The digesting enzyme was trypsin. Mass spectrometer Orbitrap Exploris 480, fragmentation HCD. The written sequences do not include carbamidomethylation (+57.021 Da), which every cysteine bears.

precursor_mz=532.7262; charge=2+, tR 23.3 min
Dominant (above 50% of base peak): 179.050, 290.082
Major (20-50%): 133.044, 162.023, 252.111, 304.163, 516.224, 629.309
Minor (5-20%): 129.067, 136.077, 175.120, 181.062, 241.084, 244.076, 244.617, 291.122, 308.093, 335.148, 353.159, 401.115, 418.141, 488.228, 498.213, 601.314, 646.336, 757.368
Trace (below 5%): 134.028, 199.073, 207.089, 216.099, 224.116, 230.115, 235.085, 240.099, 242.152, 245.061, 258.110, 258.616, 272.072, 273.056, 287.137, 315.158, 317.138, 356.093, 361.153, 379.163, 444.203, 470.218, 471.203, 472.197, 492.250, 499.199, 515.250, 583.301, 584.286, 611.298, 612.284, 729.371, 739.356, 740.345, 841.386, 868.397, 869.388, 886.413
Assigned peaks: 179.050 [y(1) +C] | 308.093 [y(2) +E] | 252.111 [b(2) +HN] | 353.159 [b(3) +T] | 516.224 [b(4) +Y] | 258.616 [b(4)++] | 629.309 [b(5) +L] | 315.158 [b(5)++] | 757.368 [b(6) +Q] | 886.413 [b(7) +E] | 290.082 [y(2)-H2O] | 418.141 [y(3)-H2O] | 235.085 [b(2)-NH3] | 335.148 [b(3)-H2O] | 498.213 [b(4)-H2O] | 499.199 [b(4)-NH3] | 611.298 [b(5)-H2O] | 612.284 [b(5)-NH3] | 739.356 [b(6)-H2O] | 740.345 [b(6)-NH3] | 868.397 [b(7)-H2O] | 869.388 [b(7)-NH3] | 224.116 [a(2)] | 488.228 [a(4)] | 601.314 [a(5)] | 729.371 [a(6)] | 216.099 [internal NT] | 230.115 [internal QE-CO] | 240.099 [internal QE-H2O] | 242.152 [internal LQ] | 258.110 [internal QE] | 361.153 [internal NTY-H2O] | 379.163 [internal NTY] | 492.250 [internal NTYL] | 133.044 [imm(C(cam))] | 136.077 [imm(Y)]
Top candidate: HNTYLQEC 99%
Elemental formula: C44H65N13O16S; Calculated mass: 1063.4393 Da; Mass error: -1.4 ppm; Share of listed intensity explained: 73%; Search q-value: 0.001; Precursor neutral mass: 1063.438 Da